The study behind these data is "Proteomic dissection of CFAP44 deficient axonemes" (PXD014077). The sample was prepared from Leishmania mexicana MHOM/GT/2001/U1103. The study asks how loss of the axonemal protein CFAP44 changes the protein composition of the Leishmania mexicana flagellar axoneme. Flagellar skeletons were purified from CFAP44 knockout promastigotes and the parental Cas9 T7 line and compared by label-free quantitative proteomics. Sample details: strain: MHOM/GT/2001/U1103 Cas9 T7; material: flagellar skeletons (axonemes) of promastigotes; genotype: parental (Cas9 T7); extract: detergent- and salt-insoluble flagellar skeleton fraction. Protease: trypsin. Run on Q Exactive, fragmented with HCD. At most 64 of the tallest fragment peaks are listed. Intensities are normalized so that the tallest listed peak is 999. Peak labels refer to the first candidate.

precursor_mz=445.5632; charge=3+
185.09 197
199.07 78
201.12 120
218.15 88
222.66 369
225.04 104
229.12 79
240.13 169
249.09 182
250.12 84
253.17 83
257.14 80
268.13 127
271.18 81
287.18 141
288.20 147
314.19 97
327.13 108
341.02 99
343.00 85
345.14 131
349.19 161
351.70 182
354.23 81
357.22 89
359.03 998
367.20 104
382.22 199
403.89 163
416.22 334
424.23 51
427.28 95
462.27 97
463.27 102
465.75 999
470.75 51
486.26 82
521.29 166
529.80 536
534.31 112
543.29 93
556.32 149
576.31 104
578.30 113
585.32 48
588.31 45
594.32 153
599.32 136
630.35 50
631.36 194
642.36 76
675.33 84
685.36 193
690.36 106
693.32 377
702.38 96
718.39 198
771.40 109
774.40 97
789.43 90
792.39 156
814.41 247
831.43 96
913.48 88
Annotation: int(VE-CO) at 201.12 | y3 2+ at 222.66 | int(VE) at 229.12 | a2 at 249.09 | y4 2+ at 287.18 | y2-NH3 at 314.19 | y5 2+ at 351.70 | y6 2+ at 416.22 | prec-CH4SO 3+ at 424.23 | y3-NH3 at 427.28 | y7 2+ at 465.75 | y8-NH3 2+ at 521.29 | y8 2+ at 529.80 | y4-NH3 at 556.32 | y9-H2O 2+ at 585.32 | y9 2+ at 594.32 | y5-NH3 at 685.36 | y6-NH3 at 814.41 | y6 at 831.43 | y7-NH3 at 913.48
Proposed peptide: M(+15.99)EKVEEELRR
Confidence: 99%
Modified residues: oxidation on M1; Calculated mass: 1333.6660 Da; Backbone bonds with an ion: 7 of 9; Order not fixed by the main ion series: L8-R10
Likely co-fragmented peptide: VVDTQMAK (2+), giving y2 at 218.15 | y3 at 349.19 | y5 at 578.30 | y6 at 693.32 | y7 at 792.39